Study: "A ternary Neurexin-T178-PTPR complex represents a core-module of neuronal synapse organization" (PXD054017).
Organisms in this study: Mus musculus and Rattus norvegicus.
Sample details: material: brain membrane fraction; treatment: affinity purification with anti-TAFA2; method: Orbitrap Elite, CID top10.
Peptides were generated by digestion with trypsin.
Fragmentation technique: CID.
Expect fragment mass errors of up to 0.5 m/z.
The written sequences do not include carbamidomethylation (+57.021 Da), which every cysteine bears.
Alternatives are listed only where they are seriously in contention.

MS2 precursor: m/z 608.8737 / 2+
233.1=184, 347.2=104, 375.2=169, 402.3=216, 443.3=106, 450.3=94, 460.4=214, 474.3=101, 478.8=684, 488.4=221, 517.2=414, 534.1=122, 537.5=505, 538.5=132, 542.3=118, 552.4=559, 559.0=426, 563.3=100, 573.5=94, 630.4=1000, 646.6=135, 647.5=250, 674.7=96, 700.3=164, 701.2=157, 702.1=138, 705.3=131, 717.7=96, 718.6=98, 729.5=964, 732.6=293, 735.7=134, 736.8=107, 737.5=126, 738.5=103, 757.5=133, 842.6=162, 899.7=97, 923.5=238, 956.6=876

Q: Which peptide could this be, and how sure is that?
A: LFGGLVLDVKR, probability 99%

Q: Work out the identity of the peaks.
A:
233.1	a2
347.2	a4
375.2	b4
402.3	y3
450.3	y8++
478.8	y9++
488.4	b5
517.2	y4
552.4	y10++
630.4	y5
700.3	b7
729.5	y6
842.6	y7
899.7	y8
956.6	y9